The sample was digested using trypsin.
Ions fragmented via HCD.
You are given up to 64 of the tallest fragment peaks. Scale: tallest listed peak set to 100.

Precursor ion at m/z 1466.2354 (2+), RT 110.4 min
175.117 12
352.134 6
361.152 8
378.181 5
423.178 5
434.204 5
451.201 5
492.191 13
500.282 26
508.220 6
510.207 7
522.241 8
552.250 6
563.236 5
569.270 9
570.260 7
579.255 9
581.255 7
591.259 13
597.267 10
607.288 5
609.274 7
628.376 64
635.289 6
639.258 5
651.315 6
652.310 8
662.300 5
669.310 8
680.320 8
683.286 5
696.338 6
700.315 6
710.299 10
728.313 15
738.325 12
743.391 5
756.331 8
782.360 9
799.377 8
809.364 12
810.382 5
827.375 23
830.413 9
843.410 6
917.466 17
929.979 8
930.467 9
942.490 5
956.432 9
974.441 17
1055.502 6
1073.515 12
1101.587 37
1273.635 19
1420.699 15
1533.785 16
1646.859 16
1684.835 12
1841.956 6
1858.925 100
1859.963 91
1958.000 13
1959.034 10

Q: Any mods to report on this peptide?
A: No modifications to list.

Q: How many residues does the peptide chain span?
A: It contains 27 residues.

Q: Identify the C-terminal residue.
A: Arginine (R).

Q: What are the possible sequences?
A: FASAGYMVFVPDILFGDAISSDKPIDR [high]

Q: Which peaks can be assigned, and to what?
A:
1858.925  y17
628.376  y5
1101.587  y10
500.282  y4
827.375  b8
1273.635  y12
917.466  y8
974.441  b9
1646.859  y15
1533.785  y14
728.313  b7
1420.699  y13
1958.000  y18
175.117  y1
809.364  b8-18
1073.515  b10
597.267  b6
710.299  b7-18
579.255  b6-18
569.270  a6
956.432  b9-18
799.377  a8
929.979  y17(2+)
1055.502  b10-18
700.315  a7
352.134  internal GYM
743.391  y6
378.181  internal MVF
451.201  internal GYMV
434.204  b5

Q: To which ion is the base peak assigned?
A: The peak at m/z 1858.925 comes from y17, that is, the last 17 residues (PDILFGDAISSDKPIDR), charge 1+.